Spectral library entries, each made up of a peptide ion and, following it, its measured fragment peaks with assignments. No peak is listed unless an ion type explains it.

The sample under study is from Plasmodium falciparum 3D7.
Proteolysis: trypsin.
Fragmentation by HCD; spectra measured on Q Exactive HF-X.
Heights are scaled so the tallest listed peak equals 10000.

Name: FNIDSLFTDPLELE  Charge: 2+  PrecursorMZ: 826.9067
- {120.081, 8179} <imm. F>
- {148.061, 8535} <y1>
- {183.150, 4084} <int PL-CO>
- {201.124, 1910} <int SL>
- {211.145, 4756} <int PL>
- {243.135, 1893} <y2-H2O>
- {261.144, 10000} <y2>
- {262.119, 7393} <b2>
- {316.151, 938} <int IDS>
- {326.171, 1342} <int DPL>
- {340.188, 8745} <int PLE>
- {375.202, 2156} <b3>
- {453.269, 2339} <int PLEL>
- {455.216, 1857} <int DPLE>
- {490.227, 1614} <b4>
- {577.262, 1593} <b5>
- {582.318, 1168} <y5-H2O>
- {600.326, 5195} <y5>
- {673.323, 1771} <b6-NH3>
- {837.402, 1176} <b7>
- {1053.479, 1184} <b9>
Estimated confidence: high, 99%